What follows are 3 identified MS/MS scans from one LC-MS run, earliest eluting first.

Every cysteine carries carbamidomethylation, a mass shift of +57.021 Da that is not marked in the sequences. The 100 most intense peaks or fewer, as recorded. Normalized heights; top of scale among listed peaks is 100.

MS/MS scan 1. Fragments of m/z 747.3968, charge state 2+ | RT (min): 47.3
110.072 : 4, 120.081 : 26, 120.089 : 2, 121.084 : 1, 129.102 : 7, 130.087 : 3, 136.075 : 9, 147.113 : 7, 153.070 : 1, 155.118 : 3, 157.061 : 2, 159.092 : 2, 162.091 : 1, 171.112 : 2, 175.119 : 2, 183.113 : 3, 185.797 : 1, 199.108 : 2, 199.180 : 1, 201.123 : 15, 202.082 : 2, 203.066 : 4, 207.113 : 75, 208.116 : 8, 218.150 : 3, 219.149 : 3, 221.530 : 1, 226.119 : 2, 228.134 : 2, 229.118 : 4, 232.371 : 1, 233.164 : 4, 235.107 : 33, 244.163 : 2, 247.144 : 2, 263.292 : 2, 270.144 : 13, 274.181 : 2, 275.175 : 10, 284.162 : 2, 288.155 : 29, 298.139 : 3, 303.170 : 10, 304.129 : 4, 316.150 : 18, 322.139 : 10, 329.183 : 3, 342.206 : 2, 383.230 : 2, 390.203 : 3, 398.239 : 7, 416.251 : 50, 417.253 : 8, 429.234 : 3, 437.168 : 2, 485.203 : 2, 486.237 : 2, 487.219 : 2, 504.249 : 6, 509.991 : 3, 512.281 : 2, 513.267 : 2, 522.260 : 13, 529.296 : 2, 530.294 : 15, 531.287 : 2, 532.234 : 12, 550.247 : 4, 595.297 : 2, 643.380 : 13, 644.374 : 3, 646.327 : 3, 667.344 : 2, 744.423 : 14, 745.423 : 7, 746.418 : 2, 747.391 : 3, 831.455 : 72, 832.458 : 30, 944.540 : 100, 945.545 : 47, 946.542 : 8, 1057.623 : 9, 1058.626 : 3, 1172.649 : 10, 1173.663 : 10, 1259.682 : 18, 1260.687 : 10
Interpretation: SFSN(+0.98)IISTLNPTAK
ID confidence: almost certain, 99%
Mods: deamidation on N4; Precursor mass error: +1.2 ppm; Intensity explained: 81%; Source protein: Glutaminyl-peptide cyclotransferase (QPCT, Q16769); Taxon: Homo sapiens
Fragment ions: Imm-F (120.08); Imm-F M+1 (121.08); y1-H2O (129.10); y1-NH3 (130.09); y1 (147.11); int PT-CO (171.11); int PT (199.11); y2-NH3 (201.12); int SN(+0.98) (203.07); a2 (207.11); a2 M+1 (208.12); y2 (218.15); int LN (228.13); int N(+0.98)I (229.12); b2 (235.11); int PTA (270.14); int SN(+0.98)I-H2O (298.14); b3-H2O (304.13); int SN(+0.98)I (316.15); b3 (322.14); int TLN (329.18); y4-H2O (398.24); y4 (416.25); y4 M+1 (417.25); int SN(+0.98)II (429.23); b4 (437.17); y5-H2O (512.28); y5-NH3 (513.27); y5 (530.29); b5-H2O (532.23); b5 (550.25); y6 (643.38); y7 (744.42); y7 M+1 (745.42); prec++ (747.39); y8 (831.46); y8 M+1 (832.46); y9 (944.54); y9 M+1 (945.55); y9 M+2 (946.54); y10 (1057.62); y10 M+1 (1058.63); y11 (1172.65); y12 (1259.68); y12 M+1 (1260.69)

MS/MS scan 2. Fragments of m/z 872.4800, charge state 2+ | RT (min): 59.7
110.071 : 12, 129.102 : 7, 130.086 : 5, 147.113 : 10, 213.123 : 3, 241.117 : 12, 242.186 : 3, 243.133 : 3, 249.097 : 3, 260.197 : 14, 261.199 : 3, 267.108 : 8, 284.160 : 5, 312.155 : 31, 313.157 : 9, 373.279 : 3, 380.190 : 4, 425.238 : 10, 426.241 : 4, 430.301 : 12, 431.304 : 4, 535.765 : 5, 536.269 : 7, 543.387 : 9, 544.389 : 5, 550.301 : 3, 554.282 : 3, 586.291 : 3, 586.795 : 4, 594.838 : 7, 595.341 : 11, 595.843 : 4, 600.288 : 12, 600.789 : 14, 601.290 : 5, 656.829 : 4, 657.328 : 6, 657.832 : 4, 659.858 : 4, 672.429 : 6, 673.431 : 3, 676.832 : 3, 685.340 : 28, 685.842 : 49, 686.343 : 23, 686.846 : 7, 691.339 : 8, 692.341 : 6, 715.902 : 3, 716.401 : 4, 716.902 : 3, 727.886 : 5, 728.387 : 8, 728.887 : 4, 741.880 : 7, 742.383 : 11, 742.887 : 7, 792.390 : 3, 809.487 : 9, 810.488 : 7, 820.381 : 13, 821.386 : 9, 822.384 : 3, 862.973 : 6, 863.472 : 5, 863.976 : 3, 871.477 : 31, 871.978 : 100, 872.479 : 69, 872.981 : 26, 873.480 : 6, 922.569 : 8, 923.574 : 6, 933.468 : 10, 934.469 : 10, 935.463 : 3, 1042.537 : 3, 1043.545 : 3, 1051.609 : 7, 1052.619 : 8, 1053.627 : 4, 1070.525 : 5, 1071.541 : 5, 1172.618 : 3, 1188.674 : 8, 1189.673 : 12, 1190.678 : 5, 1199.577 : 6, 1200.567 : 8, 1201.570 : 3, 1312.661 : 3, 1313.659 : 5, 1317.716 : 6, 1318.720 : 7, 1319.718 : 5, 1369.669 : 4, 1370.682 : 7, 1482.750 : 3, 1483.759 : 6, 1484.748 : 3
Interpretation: LQ(+0.98)AIEHELHELGLLK
ID confidence: highly likely, 90%
Mods: deamidation on Q2; Precursor mass error: -6.4 ppm; Intensity explained: 36%; Source protein: Glutaminyl-peptide cyclotransferase (QPCT, Q16769); Taxon: Homo sapiens
Fragment ions: Imm-H (110.07); y1-H2O (129.10); y1-NH3 (130.09); y1 (147.11); y2-H2O (242.19); b2 (243.13); y2 (260.20); y2 M+1 (261.20); y3 (373.28); int IEH (380.19); y4 (430.30); y4 M+1 (431.30); y5 (543.39); y5 M+1 (544.39); y10++ (594.84); y10++ M+1 (595.34); y10++ M+2 (595.84); y6 (672.43); y6 M+1 (673.43); y12++ (715.90); y12++ M+1 (716.40); y12++ M+2 (716.90); y7 (809.49); y7 M+1 (810.49); prec++ (872.48); prec++ M+1 (872.98); prec++ M+2 (873.48); y8 (922.57); y8 M+1 (923.57); y9 (1051.61); y9 M+1 (1052.62); y9 M+2 (1053.63); y10 (1188.67); y10 M+1 (1189.67); y10 M+2 (1190.68); y11 (1317.72); y11 M+1 (1318.72); y11 M+2 (1319.72)

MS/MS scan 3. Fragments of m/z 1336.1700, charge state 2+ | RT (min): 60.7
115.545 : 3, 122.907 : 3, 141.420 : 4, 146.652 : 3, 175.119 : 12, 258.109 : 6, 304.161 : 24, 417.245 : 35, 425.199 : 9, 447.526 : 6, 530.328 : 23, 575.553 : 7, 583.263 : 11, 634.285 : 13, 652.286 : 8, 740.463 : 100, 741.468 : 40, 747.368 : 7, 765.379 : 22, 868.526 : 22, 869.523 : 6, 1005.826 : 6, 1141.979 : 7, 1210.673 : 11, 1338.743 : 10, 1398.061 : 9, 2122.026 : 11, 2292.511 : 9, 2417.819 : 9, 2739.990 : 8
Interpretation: QIAEGTSISEMWQNDLQPLLIER
ID confidence: highly likely, 90%
Mods: none; Precursor mass error: -2.6 ppm; Intensity explained: 69%; Source protein: Glutaminyl-peptide cyclotransferase (QPCT, Q16769); Taxon: Homo sapiens
Fragment ions: y1 (175.12); int AEG (258.11); y2 (304.16); y3 (417.25); b4-NH3 (425.20); y4 (530.33); b6-NH3 (583.26); y6 (740.46); y6 M+1 (741.47); y7 (868.53); y7 M+1 (869.52); y10 (1210.67); y11 (1338.74)

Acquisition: The biological material was derived from Homo sapiens. Protease used: trypsin. Note that fragmentation was by HCD.